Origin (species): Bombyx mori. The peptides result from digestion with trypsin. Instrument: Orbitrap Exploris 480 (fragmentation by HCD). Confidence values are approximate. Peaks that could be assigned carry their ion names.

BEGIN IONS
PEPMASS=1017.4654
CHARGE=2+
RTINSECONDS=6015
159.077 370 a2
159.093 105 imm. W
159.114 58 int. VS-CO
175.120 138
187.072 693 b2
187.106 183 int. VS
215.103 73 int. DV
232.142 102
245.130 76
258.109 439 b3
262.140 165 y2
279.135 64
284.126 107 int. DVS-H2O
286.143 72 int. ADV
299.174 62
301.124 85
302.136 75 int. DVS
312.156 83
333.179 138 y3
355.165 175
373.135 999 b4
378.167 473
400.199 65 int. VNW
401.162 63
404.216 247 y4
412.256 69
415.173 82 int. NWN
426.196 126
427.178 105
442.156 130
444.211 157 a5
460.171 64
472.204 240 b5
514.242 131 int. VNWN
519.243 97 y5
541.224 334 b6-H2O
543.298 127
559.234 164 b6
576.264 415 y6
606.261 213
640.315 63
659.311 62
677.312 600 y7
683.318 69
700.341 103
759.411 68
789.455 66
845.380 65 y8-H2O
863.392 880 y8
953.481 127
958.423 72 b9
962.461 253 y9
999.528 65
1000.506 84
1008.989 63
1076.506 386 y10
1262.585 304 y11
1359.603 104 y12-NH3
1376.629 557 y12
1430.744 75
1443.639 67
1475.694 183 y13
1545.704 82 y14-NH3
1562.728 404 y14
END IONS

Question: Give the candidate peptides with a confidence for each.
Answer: DAADVSVNWNVWTGDAADK [99%]

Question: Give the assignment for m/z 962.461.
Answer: It is y9 at m/z 962.461: the last 9 residues (VWTGDAADK), charge 1+.

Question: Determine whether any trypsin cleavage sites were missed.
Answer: There are none.

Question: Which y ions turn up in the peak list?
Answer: y2, y3, y4, y5, y6, y7, y8, y9, y10, y11, y12, y13 and y14.